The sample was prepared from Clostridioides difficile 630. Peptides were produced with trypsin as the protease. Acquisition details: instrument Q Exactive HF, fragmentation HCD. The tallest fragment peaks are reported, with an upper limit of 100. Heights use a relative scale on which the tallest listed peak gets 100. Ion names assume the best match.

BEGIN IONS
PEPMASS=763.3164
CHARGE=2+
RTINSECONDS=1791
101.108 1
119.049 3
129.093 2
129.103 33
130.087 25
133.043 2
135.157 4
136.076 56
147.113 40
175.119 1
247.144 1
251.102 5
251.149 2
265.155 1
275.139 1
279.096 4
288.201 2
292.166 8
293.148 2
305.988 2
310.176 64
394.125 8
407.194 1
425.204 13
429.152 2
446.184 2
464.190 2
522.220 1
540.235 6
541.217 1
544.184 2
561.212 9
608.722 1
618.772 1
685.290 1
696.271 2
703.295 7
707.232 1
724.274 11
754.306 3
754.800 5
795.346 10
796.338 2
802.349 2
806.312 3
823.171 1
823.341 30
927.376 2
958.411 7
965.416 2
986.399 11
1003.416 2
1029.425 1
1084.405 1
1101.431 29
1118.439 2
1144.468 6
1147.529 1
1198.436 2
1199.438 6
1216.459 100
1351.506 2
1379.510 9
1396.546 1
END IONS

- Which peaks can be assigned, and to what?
  101.108	imm(K)
129.103	y1-H2O+
130.087	y1-NH3+
133.043	a1+
136.076	imm(Y)
147.113	y1+
251.102	int(DY-CO)
279.096	int(DY)
292.166	y2-H2O+
293.148	y2-NH3+
310.176	y2+
394.125	int(YDD)
407.194	y3-H2O+
425.204	y3+
429.152	b3-NH3+
446.184	b3+
522.220	y4-H2O+
540.235	y4+
544.184	b4-NH3+
561.212	b4+
608.722	b9++
618.772	y9++
685.290	y5-H2O+
703.295	y5+
707.232	b5-NH3+
724.274	b5+
754.306	precursor-H2O++
754.800	precursor-NH3++
795.346	a6+
802.349	y6+
806.312	b6-NH3+
823.341	b6+
958.411	a7+
965.416	y7+
986.399	b7+
1084.405	b8-NH3+
1101.431	b8+
1198.436	b9-H2O+
1199.438	b9-NH3+
1216.459	b9+
1379.510	b10+

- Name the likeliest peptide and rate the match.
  {"C(+57.02)ERDYVYDDYK": "99%"}

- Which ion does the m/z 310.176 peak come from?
  The identity of the m/z 310.176 peak is y2+: the last 2 residues (YK), charge 1+.

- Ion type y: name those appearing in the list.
  y1, y2, y3, y4, y5, y6, y7 and y9.

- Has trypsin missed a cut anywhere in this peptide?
  It contains 1, located after R3.

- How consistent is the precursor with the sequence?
  The calculated m/z equals 763.3168; accordingly, the error equals -0.6 ppm.